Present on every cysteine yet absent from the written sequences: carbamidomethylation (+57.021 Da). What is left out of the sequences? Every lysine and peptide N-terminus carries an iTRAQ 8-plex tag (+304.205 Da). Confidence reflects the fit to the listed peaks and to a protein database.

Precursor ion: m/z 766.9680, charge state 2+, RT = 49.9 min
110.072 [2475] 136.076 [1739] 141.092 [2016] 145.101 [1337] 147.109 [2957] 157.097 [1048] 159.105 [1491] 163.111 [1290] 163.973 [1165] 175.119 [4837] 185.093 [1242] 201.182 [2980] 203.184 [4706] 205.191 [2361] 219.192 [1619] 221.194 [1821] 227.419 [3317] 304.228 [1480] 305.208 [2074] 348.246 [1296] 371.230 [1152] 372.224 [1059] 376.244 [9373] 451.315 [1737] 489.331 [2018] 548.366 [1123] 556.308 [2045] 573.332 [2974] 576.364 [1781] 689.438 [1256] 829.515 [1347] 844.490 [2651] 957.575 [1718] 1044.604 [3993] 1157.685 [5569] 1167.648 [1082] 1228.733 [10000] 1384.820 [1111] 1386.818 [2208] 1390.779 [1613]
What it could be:
  ALSLGTIPSLTR: 0.99
Modifications: only the fixed ones
Explained intensity: 46%
Cleavages seen: 6 of 11
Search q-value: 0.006
Neutral mass: 1531.921 Da
Order not fixed by the main ion series: G5-I7, P8-T11
Assignments:
110.072 [2475] [unknown] 136.076 [1739] [unknown] 141.092 [2016] [unknown] 145.101 [1337] [unknown] 147.109 [2957] [unknown] 157.097 [1048] [internal-PS-28] 159.105 [1491] [unknown] 163.111 [1290] [unknown] 163.973 [1165] [unknown] 175.119 [4837] [y1] 185.093 [1242] [internal-PS] 201.182 [2980] [unknown] 203.184 [4706] [unknown] 205.191 [2361] [unknown] 219.192 [1619] [unknown] 221.194 [1821] [unknown] 227.419 [3317] [unknown] 304.228 [1480] [unknown] 305.208 [2074] [unknown] 348.246 [1296] [unknown] 371.230 [1152] [internal-LSLG] 372.224 [1059] [y3-17] 376.244 [9373] [b1] 451.315 [1737] [unknown] 489.331 [2018] [b2] 548.366 [1123] [a3] 556.308 [2045] [y5-17] 573.332 [2974] [y5] 576.364 [1781] [b3] 689.438 [1256] [b4] 829.515 [1347] [b6-18] 844.490 [2651] [y8] 957.575 [1718] [y9] 1044.604 [3993] [y10] 1157.685 [5569] [y11] 1167.648 [1082] [unknown] 1228.733 [10000] [unknown] 1384.820 [1111] [unknown] 1386.818 [2208] [unknown] 1390.779 [1613] [unknown]

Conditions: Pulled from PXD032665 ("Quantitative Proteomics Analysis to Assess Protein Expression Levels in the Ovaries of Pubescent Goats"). Taxon: Capra hircus. Sample conditions: strain: Anhui white goat; material: ovary; itraq mix: prepubertal and pubertal ovaries. Proteins were subjected to digestion with trypsin. The data come from Q Exactive HF.